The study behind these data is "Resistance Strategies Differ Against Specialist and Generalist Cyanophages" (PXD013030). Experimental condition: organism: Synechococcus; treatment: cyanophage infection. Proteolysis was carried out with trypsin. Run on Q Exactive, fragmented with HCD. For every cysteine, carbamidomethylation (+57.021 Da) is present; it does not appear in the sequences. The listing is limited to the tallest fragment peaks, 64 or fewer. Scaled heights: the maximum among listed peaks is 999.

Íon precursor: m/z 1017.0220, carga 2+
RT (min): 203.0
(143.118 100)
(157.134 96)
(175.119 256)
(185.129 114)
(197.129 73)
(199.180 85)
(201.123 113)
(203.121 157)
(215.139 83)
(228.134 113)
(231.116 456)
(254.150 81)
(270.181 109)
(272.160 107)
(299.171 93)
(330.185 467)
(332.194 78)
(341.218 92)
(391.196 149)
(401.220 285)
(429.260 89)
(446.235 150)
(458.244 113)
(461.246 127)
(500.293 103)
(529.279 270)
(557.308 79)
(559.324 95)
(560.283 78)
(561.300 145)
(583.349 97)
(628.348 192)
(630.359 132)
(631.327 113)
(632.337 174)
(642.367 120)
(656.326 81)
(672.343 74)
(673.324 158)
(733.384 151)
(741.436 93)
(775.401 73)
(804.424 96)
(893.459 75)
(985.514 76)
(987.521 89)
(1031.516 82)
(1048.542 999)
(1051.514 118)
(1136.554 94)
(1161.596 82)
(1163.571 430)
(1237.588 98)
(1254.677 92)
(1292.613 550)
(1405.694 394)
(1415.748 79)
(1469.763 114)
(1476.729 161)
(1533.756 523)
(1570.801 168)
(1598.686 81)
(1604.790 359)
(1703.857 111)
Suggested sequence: VMVVAGALEDPFATAGLSER
Estimated confidence: 99%
Theoretical neutral mass: 2032.0299 Da; Matched intensity: 67%; Bonds covered: 15 of 19; Order not shown by the fragments: V1-M2, P11-F12, G16-L17, S18-E19
Assignments:
- internal AL-CO, 157.134
- y1, 175.119
- internal AL, 185.129
- internal LS, 201.123
- a2, 203.121
- internal VAG, 228.134
- b2, 231.116
- internal VVA, 270.181
- internal VAGA, 299.171
- b3, 330.185
- y3, 391.196
- internal MVVA, 401.220
- b5, 500.293
- b6, 557.308
- y5, 561.300
- b7, 628.348
- y6, 632.337
- y7, 733.384
- b8, 741.436
- y8, 804.424
- y18-NH3++, 893.459
- b10, 985.514
- y10-NH3, 1031.516
- y10, 1048.542
- y11, 1163.571
- y12, 1292.613
- y13, 1405.694
- y14, 1476.729
- y15, 1533.756
- y16, 1604.790
- y17, 1703.857